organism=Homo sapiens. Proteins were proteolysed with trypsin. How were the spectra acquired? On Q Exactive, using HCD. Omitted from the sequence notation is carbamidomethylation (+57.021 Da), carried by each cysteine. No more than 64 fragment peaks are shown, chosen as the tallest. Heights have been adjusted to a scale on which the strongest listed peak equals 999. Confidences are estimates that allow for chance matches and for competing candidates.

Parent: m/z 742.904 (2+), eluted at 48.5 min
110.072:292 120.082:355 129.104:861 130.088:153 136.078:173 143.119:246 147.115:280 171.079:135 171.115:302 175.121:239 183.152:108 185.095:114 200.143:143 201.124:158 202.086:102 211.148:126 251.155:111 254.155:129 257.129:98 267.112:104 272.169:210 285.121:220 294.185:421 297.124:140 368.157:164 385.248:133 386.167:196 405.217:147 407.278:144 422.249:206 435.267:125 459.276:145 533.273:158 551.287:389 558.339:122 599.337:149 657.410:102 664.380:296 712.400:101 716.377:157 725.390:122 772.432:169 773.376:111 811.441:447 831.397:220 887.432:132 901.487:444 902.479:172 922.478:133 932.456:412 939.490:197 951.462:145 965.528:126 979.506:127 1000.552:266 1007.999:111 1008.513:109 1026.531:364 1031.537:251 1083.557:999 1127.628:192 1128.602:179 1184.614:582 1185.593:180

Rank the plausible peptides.
AVEGQVEDVVGNLR
ID confidence: highly likely, 90%

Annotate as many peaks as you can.
143.12 a2, 171.12 b2, 175.12 y1, 459.28 y4, 558.34 y5, 657.41 y6, 772.43 y7, 901.49 y8, 1000.55 y9, 1008.51 b10-H2O, 1026.53 b10, 1083.56 b11, 1128.60 y10

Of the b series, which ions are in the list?
b2, b10 and b11.